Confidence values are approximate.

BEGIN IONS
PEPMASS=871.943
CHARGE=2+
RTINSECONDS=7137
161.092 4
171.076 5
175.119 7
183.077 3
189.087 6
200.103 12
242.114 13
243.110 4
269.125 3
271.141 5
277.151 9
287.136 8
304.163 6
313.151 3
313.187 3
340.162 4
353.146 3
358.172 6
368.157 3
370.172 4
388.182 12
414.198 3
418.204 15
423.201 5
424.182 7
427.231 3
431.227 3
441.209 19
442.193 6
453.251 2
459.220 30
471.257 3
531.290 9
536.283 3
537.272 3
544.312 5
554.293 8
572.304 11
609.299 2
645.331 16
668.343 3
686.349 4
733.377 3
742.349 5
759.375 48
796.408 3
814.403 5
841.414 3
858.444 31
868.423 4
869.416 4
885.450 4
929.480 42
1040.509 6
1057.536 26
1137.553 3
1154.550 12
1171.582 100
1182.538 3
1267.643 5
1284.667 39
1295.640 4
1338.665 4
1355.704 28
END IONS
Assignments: [(161.092, "a2"), (171.076, "b2-H2O"), (175.119, "y1"), (189.087, "b2"), (200.103, "int AQ"), (242.114, "b3-H2O"), (243.110, "int NQ"), (271.141, "int AQA"), (287.136, "y2-NH3"), (304.163, "y2"), (313.187, "int QAI"), (358.172, "int SAQA"), (370.172, "b4-H2O"), (388.182, "b4"), (418.204, "y3"), (427.231, "int QAIN"), (431.227, "a5"), (441.209, "b5-H2O"), (442.193, "b5-NH3"), (459.220, "b5"), (531.290, "y4"), (544.312, "a6"), (554.293, "b6-H2O"), (572.304, "b6"), (645.331, "y5"), (668.343, "b7-H2O"), (686.349, "b7"), (733.377, "y13-H2O++"), (742.349, "y6-NH3"), (759.375, "y6"), (814.403, "b8"), (841.414, "y7-NH3"), (858.444, "y7"), (868.423, "b9-NH3"), (885.450, "b9"), (929.480, "y8"), (1040.509, "y9-NH3"), (1057.536, "y9"), (1154.550, "y10-NH3"), (1171.582, "y10"), (1267.643, "y11-NH3"), (1284.667, "y11"), (1338.665, "y12-NH3"), (1355.704, "y12")]
Peptide: TSAQAINQAVNNLNER
Confidence: very strong
Lower-ranked matches: -
Modifications: none
Molecular formula: C70H119N25O27
Calculated monoisotopic mass: 1741.8707 Da
Matched intensity: 89%
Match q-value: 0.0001
Measured neutral mass: 1741.871 Da

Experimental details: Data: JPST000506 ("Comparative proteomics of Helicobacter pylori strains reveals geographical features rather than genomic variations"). Recorded for this sample: organism: Helicobacter pylori. The proteins had been digested by trypsin.